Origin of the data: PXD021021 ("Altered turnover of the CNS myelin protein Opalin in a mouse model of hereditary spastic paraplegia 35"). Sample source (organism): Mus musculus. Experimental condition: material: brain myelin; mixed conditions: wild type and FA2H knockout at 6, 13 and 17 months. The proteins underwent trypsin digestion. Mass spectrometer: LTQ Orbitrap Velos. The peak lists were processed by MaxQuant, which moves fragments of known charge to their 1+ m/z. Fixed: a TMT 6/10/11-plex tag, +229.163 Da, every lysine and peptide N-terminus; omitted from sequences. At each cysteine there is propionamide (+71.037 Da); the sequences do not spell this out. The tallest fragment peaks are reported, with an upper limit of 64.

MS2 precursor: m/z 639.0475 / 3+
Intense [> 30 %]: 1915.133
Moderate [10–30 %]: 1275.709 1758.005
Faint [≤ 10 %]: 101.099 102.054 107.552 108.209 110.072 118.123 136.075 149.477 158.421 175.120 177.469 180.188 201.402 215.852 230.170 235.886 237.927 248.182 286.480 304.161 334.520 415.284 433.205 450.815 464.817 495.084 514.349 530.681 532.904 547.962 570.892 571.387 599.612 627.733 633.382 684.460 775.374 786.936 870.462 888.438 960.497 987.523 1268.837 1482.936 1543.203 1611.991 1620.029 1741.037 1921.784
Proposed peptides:
1) LKEVVLQVDEER, 99%
Calculated mass: 1914.1192 Da; Organism: Mus musculus
Matched peaks: y(1) at 175.120 | y(2) at 304.161 | y(3) at 433.205 | y(7) at 888.438 | y(8) at 987.523 | y(11)^2+ at 786.936 | b(3)^2+ at 415.284 | b(4)^2+ at 464.817 | b(5)^2+ at 514.349 | b(6)^2+ at 570.892 | b(7) at 1268.837 | b(8)^2+ at 684.460 | b(9) at 1482.936 | b(10) at 1611.991 | b(11) at 1741.037 | p-NH3^3+ at 633.382 | p at 1915.133 | E immonium at 102.054 | whole tag at 230.170